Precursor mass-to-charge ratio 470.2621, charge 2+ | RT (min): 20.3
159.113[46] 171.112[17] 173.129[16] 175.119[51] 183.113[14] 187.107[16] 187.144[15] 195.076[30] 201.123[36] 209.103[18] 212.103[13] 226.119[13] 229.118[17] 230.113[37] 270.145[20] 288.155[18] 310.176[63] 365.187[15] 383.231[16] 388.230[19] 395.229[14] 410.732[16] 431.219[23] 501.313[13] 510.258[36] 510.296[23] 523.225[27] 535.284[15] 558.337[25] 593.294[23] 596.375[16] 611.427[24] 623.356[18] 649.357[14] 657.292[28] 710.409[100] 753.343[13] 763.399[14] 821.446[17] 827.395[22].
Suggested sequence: TQSLSIYK
Conf.: strong
Calculated monoisotopic mass: 938.5073 Da | Precursor mass error: +2.5 ppm | Cleavages seen: 3 of 7 | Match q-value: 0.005 | Order not shown by the fragments: T1-Q2, S3-L4, S5-I6, Y7-K8
Fragment annotation: 212.103 [b2-H2O] | 230.113 [b2] | 270.145 [internal SLS-H2O] | 288.155 [internal SLS] | 310.176 [y2] | 410.732 [y7-H2O++] | 510.296 [y4] | 710.409 [y6] | 821.446 [y7-NH3]

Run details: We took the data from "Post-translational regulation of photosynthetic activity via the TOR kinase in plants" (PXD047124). Sample from Nicotiana benthamiana. Sample conditions: material: leaf; treatment: biotin labelling; time: 2 h; extract: streptavidin enrichment of biotinylated proteins. The enzyme used for digestion was trypsin. Run on Q Exactive, fragmented with HCD.